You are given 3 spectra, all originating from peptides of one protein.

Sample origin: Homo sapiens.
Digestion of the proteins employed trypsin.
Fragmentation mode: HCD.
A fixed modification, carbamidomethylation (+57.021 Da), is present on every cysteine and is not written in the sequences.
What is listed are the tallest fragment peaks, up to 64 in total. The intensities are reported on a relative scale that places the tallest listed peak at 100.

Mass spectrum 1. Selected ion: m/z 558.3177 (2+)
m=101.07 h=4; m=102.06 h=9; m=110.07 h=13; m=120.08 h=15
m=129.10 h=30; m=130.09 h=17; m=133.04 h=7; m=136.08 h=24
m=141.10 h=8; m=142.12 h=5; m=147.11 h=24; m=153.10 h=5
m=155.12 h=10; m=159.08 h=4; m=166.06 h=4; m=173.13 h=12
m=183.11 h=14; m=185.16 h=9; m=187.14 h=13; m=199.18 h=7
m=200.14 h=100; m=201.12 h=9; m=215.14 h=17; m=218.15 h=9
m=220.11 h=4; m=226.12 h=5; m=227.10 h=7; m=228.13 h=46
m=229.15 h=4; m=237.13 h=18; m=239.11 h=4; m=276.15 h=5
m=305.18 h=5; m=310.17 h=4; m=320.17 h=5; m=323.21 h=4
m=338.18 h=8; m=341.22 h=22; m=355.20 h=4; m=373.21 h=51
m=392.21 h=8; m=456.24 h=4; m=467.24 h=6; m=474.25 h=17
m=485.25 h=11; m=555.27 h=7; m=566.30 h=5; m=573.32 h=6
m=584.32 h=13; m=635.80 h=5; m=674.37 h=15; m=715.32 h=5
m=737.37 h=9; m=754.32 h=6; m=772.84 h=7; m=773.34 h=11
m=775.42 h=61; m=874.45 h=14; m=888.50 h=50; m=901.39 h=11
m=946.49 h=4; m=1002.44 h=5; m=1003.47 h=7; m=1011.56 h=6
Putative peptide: NLITTVTPEK, confident
Matched peaks:
immonium E: 102.06
y1-H2O: 129.10
y1-NH3: 130.09
y1: 147.11
internal TV-CO: 173.13
internal TV-H2O: 183.11
internal IT-CO: 187.14
a2: 200.14
internal TV: 201.12
internal IT: 215.14
internal PE: 227.10
b2: 228.13
y2: 276.15
b3-H2O: 323.21
b3: 341.22
y3-H2O: 355.20
y3: 373.21
y4-H2O: 456.24
y4: 474.25
y5: 573.32
y6: 674.37
y7: 775.42
y8: 888.50

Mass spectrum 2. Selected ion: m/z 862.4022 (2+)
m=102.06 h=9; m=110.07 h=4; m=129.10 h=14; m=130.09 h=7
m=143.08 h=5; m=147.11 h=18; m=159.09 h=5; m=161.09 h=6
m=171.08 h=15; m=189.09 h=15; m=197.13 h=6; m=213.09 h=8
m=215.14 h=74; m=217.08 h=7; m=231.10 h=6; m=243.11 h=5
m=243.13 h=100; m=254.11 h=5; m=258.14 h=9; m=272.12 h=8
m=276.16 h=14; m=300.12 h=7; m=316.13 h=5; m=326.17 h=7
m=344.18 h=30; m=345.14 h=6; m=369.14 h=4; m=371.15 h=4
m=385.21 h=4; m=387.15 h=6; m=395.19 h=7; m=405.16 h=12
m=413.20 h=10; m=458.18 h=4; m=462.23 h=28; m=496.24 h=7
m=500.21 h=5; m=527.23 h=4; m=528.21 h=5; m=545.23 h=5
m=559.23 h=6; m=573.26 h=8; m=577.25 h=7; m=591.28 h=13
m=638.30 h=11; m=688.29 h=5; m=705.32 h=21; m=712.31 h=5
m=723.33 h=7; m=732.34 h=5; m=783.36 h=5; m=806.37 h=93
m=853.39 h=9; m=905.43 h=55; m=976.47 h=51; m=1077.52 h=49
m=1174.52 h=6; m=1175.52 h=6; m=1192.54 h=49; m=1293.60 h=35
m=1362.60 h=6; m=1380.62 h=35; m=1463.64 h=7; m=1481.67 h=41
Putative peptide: LETSTDTAVTNEWEK, confident
Matched peaks:
immonium E: 102.06
y1-H2O: 129.10
y1-NH3: 130.09
y1: 147.11
immonium W: 159.09
internal TS-CO: 161.09
internal TS-H2O: 171.08
internal TS: 189.09
internal ET-H2O: 213.09
a2: 215.14
internal TD: 217.08
internal ET: 231.10
b2: 243.13
y2-H2O: 258.14
y2: 276.16
internal EW: 316.13
b3-H2O: 326.17
b3: 344.18
internal TNE: 345.14
internal TSTD: 405.16
b4-H2O: 413.20
y3: 462.23
y4-H2O: 573.26
y4: 591.28
y11-H2O 2+: 638.30
y5-NH3: 688.29
y5: 705.32
y13-H2O 2+: 732.34
y6: 806.37
precursor-H2O 2+: 853.39
y7: 905.43
y8: 976.47
y9: 1077.52
y10-NH3: 1175.52
y10: 1192.54
y11: 1293.60
y12: 1380.62
y13: 1481.67

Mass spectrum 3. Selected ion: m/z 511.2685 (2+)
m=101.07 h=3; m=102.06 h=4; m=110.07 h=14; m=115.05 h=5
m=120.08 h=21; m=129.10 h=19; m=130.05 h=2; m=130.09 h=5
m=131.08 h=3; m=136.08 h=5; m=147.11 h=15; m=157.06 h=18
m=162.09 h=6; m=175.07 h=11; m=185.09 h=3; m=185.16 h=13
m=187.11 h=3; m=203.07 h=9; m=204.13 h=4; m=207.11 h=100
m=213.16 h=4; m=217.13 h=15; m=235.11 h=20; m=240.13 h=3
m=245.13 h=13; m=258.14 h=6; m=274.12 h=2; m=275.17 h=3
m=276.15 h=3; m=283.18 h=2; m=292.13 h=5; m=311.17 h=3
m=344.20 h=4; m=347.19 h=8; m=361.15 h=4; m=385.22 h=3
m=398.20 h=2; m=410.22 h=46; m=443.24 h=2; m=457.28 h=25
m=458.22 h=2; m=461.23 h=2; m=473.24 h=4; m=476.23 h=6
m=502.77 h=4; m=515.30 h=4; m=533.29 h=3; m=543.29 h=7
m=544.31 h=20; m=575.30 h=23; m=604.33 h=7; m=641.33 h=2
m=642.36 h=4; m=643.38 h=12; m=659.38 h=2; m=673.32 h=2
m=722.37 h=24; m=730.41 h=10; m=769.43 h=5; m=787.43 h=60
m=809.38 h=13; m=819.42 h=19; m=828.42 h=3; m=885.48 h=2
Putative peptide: SFGSVSPGGVK, confident
Matched peaks:
internal GG: 115.05
immonium F: 120.08
y1-H2O: 129.10
y1-NH3: 130.09
y1: 147.11
internal SP: 185.09
internal SV: 187.11
a2: 207.11
b2: 235.11
b3-H2O: 274.12
b3: 292.13
internal PGGV: 311.17
b4-H2O: 361.15
y9-H2O 2+: 385.22
y5: 457.28
y6: 544.31
y7: 643.38
y8: 730.41
y9-H2O: 769.43
y9: 787.43

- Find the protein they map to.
  Band 4.1-like protein 3 (EPB41L3, Q9Y2J2).

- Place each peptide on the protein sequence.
  NLITTVTPEK (463-472), LETSTDTAVTNEWEK (743-757), SFGSVSPGGVK (957-967).

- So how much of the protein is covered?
  The peptides cover 36 of the 1087 residues, i.e. 3%.